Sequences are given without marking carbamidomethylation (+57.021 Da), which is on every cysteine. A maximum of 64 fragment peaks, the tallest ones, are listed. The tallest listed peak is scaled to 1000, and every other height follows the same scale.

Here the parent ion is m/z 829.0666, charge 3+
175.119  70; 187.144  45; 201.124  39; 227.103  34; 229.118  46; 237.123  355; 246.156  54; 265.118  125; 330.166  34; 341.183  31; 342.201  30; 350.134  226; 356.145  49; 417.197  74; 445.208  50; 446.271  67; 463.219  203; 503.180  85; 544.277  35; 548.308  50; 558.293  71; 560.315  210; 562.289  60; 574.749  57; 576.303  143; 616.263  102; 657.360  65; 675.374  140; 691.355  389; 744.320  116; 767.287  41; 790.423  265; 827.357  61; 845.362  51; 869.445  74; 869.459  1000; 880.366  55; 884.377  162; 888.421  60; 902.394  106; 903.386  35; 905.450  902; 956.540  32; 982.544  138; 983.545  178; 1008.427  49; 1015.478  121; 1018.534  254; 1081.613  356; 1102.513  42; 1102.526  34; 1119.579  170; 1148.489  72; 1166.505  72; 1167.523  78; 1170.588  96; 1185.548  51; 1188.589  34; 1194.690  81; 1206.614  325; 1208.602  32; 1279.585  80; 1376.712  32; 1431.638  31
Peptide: TYPEEM[Oxidation]IQTGISTIDVMNSIAR 99%
Monoisotopic mass: 2484.1876 Da
Intensity explained: 52%
Bond coverage: 16 of 21
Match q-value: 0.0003
Precursor neutral mass: 2484.178 Da
Order taken from the database: T1-Y2, P3-M6, S19-I20
What each peak is:
  175.119 y1
  246.156 y2
  446.271 y4
  560.315 y5
  691.355 y6
  790.423 y7
  905.450 y8
  1018.534 y9
  1119.579 y10
  1206.614 y11
  1376.712 y13
  265.118 b2
  767.287 b6
  880.366 b7
  1008.427 b8
  1166.505 b10
  1279.585 b11
  888.421 y8-17
  1102.526 y20-17^2
  1148.489 b10-18
  237.123 a2
  201.124 internal-IS
  227.103 internal-PE
  229.118 internal-ID
  330.166 internal-TID
  356.145 internal-PEE
  417.197 internal-STID
  503.180 internal-PEEM[Oxidation]
  616.263 internal-PEEM[Oxidation]I
  744.320 internal-PEEM[Oxidation]IQ

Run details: Taxonomy: Arabidopsis thaliana. Sample details: strain: Col-0; material: root; treatment: biotin 150 µM, 1 h; extract: streptavidin pull-down of biotinylated proteins. Proteins were proteolysed with trypsin. Spectra from Q Exactive HF. The peak lists were processed by MaxQuant, which moves fragments of known charge to their 1+ m/z.